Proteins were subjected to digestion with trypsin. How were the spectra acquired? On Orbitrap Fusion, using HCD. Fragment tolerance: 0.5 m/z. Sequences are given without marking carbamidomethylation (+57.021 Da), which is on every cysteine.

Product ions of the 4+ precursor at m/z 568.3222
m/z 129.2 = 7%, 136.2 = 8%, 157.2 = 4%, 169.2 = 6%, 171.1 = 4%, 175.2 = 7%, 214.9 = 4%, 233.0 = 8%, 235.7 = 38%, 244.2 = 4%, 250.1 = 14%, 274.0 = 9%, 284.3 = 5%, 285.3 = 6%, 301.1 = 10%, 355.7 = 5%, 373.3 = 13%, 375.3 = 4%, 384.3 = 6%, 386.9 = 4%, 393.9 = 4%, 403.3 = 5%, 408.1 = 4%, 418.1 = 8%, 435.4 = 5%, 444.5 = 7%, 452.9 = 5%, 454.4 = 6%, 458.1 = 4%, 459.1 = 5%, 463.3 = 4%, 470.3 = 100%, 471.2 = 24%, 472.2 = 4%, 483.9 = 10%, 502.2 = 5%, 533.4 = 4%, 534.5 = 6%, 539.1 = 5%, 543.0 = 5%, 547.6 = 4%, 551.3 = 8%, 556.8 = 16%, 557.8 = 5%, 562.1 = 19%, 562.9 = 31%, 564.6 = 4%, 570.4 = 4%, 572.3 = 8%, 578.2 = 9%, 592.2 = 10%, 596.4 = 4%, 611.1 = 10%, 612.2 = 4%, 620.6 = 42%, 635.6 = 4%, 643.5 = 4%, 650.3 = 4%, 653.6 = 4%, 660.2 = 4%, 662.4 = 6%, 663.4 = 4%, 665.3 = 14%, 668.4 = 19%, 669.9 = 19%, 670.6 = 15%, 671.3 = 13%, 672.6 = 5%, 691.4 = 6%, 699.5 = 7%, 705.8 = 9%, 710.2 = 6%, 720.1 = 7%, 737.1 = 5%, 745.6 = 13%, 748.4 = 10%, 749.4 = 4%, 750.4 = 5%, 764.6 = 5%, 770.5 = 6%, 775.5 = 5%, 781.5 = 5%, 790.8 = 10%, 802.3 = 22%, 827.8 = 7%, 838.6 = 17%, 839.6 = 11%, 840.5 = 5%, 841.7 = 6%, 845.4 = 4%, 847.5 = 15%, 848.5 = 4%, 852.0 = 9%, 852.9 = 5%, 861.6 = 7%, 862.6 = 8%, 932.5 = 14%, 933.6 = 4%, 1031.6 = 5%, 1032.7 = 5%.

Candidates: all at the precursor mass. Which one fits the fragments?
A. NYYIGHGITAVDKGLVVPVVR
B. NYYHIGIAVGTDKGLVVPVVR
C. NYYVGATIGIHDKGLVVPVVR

NYYHIGIAVGTDKGLVVPVVR, candidate B. b and y ions matched: 20 for A, 29 for B and 18 for C.

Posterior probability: 0.99
Explained peaks: imm Y at 136.2, y1 at 175.2, y4(2+) at 235.7, a2 at 250.1, y2 at 274.0, y3 at 373.3, y4 at 470.3, y4 M+1 at 471.2, y9(2+) at 483.9, b4 at 578.2, y11(2+) at 592.2, y12(2+) at 620.6, y19(3+) at 665.3, y6 at 668.4, y13(2+) at 669.9, b5 at 691.4, y14(2+) at 705.8, b14(2+) at 745.6, b6 at 748.4, b6 M+1 at 749.4, y16(2+) at 790.8, b15(2+) at 802.3, y8 at 838.6, y8 M+1 at 839.6, y17(2+) at 847.5, b7 at 861.6, b8 at 932.5, b8 M+1 at 933.6, b9 at 1031.6